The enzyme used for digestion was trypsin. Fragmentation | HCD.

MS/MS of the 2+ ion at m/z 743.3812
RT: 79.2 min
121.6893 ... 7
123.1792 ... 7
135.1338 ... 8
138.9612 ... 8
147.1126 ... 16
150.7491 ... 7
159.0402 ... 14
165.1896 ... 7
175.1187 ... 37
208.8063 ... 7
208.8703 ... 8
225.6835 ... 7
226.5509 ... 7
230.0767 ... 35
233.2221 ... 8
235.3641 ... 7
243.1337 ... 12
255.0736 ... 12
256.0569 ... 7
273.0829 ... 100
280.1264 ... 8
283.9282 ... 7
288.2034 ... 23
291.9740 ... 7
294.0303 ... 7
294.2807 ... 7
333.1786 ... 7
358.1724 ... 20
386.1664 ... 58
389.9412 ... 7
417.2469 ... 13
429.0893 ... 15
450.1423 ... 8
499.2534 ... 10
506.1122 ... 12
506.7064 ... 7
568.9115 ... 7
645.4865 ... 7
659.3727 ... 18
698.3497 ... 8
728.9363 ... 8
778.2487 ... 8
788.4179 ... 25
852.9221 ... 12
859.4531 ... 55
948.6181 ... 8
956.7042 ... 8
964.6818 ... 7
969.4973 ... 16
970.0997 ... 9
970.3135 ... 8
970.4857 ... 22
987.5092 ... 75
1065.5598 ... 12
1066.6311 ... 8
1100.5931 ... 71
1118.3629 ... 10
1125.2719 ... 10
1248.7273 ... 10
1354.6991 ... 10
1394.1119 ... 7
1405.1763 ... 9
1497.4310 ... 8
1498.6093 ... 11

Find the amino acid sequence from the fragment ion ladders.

The 2+ precursor ion, m/z 743.3812, has neutral mass 1484.748 Da.

y ladder from the C-terminus, baseline water + proton = 19.018:
y1 175.1187: +156.1009 = R
y2 288.2034: +113.0847 = L/I
y3 417.2469: +129.0435 = E
y5 659.3727: +242.1258 = possibly E + L/I, or K + N (order not shown)
y6 788.4179: +129.0452 = E
y7 859.4531: +71.0352 = A
y8 987.5092: +128.0561 = Q
y9 1100.5931: +113.0839 = L/I
What is left from the last y ion to MH+: 385.16 = a stretch of undetermined residues

With a proton (1.007) as the starting point, the b ladder from the N-terminus reads:
b1 159.0402: +158.0329 = N(+0.98) with the terminal +43.01
b2 273.0829: +114.0427 = N
b3 386.1664: +113.0835 = L/I
b4 499.2534: +113.0870 = L/I
b6 698.3497: +199.0963 = possibly A + Q (order not shown)

That gives (carb)-N(deam)NLLQAE[gap 242.1258]ELR; these steps do not settle the rest. I and L are not distinguished.

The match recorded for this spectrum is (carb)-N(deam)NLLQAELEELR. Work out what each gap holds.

LE accounts for the 242.1258 gap (calc. 242.127).
Total: 1484.747 Da calculated, 1484.748 Da from the precursor.

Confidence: fairly confident, 95%
Fragment assignments:
- y1+, 175.1187
- y2+, 288.2034
- y3+, 417.2469
- y5+, 659.3727
- y6+, 788.4179
- y7+, 859.4531
- y8+, 987.5092
- y9+, 1100.5931
- b1+, 159.0402
- b2+, 273.0829
- b3+, 386.1664
- b4+, 499.2534
- b6+, 698.3497
- y8-H2O+, 969.4973
- y8-NH3+, 970.4857
- b2-H2O+, 255.0736
- b2-NH3+, 256.0569
- a3+, 358.1724
- int(EL), 243.1337